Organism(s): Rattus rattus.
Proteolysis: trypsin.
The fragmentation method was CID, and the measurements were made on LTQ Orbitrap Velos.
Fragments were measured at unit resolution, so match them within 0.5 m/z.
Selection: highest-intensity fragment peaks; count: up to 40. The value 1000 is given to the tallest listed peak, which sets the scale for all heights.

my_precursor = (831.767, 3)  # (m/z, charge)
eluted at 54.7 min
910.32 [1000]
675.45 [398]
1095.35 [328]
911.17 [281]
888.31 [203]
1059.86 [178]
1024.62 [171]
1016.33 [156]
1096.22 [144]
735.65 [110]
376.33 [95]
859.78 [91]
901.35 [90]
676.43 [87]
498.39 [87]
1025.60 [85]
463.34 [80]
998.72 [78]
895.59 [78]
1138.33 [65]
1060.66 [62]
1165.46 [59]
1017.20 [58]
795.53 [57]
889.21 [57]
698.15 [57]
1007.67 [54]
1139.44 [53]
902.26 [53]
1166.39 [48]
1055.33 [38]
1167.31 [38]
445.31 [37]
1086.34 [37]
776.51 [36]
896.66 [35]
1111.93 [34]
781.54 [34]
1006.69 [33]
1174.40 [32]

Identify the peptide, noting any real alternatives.
(itraq8)-ASPDTPPERVDENGPELLPR [99%]

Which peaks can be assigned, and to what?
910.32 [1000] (y16++)
675.45 [398] (b4)
1095.35 [328] (n/a)
911.17 [281] (n/a)
888.31 [203] (n/a)
1059.86 [178] (y19++)
1024.62 [171] (y9)
1016.33 [156] (y18++)
1096.22 [144] (n/a)
735.65 [110] (b11++)
376.33 [95] (b1)
859.78 [91] (y15++)
901.35 [90] (n/a)
676.43 [87] (b4 M+1)
498.39 [87] (y4)
1025.60 [85] (y9 M+1)
463.34 [80] (b2)
998.72 [78] (b16++)
895.59 [78] (y8)
1138.33 [65] (n/a)
1060.66 [62] (n/a)
1165.46 [59] (n/a)
1017.20 [58] (n/a)
795.53 [57] (n/a)
889.21 [57] (n/a)
698.15 [57] (y12++)
1007.67 [54] (n/a)
1139.44 [53] (n/a)
902.26 [53] (n/a)
1166.39 [48] (n/a)
1055.33 [38] (b17++)
1167.31 [38] (n/a)
445.31 [37] (b2-H2O)
1086.34 [37] (n/a)
776.51 [36] (b5)
896.66 [35] (y8 M+1)
1111.93 [34] (b18++)
781.54 [34] (y7)
1006.69 [33] (y9-H2O)
1174.40 [32] (n/a)

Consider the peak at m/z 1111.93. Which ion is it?
m/z 1111.93 represents b18++, namely the first 18 residues (ASPDTPPERVDENGPELL), charge 2+.

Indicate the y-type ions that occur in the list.
y4, y7, y8, y9, y12, y15, y16, y18 and y19.

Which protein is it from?
Stalled ribosome sensor GCN1 (Gcn1, F1LRI5, Rattus norvegicus), residues 1018 to 1037 (other genes whose proteins hold it: 1).